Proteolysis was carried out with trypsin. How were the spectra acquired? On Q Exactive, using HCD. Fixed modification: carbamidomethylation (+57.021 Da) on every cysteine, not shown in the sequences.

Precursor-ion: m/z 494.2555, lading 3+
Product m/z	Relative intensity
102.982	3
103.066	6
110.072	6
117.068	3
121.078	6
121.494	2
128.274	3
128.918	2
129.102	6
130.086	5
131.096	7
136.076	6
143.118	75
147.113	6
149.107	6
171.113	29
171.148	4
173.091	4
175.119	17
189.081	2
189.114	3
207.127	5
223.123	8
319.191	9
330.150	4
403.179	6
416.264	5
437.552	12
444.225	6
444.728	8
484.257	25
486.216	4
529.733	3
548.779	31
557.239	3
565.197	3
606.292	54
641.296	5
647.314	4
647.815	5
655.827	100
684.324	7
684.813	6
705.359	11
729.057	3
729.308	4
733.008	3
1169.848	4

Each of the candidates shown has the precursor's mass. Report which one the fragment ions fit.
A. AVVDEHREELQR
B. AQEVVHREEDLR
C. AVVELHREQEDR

Choose A, AVVDEHREELQR. Matching b and y ions: 8 for A, 2 for B and 5 for C.

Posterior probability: 99%
Peak labels: y(10)(2+) (655.827); a(2) (143.118); y(9)(2+) (606.292); y(8)(2+) (548.779); b(2) (171.113); y(7)(2+) (484.257); y(1) (175.119); y(10)(3+) (437.552); y(11)(2+) (705.359); immonium H (110.072); y(3) (416.264); y(10)-NH3(2+) isotope (647.815); y(10)-NH3(2+) (647.314)